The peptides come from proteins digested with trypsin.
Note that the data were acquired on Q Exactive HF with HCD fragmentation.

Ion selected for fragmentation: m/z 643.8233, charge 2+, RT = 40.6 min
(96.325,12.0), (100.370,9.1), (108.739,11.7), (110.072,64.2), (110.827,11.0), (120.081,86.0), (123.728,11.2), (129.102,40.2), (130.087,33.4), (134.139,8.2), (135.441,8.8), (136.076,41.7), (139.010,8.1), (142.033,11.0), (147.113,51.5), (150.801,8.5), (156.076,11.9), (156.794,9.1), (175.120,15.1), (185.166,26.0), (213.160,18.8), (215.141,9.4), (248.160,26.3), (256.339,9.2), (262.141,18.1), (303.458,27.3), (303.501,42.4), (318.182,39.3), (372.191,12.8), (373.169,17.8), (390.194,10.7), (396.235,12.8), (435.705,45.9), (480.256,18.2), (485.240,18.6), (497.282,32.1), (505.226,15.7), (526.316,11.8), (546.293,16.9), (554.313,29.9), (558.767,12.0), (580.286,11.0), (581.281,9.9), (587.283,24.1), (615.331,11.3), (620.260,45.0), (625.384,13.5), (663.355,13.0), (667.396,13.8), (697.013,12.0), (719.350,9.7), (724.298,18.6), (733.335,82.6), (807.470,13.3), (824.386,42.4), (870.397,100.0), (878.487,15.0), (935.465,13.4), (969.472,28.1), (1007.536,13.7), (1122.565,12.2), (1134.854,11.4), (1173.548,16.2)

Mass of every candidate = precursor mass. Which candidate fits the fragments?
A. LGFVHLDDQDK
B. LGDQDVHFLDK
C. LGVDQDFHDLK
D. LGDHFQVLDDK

Option A: LGFVHLDDQDK. Matched b and y ions per candidate: 16 for A, 5 for B, 4 for C and 5 for D.

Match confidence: 99%
Marked peaks: 110.072: H immonium, 120.081: F immonium, 129.102: y_1-H2O, 130.087: y_1-NH3, 147.113: y_1, 262.141: y_2, 318.182: b_3, 372.191: y_3-H2O, 373.169: y_3-NH3, 390.194: y_3, 435.705: y_7 2+, 485.240: y_8 2+, 505.226: y_4, 526.316: a_5, 554.313: b_5, 558.767: y_9 2+, 587.283: y_10 2+, 620.260: y_5, 667.396: b_6, 733.335: y_6, 870.397: y_7, 969.472: y_8, 1173.548: y_10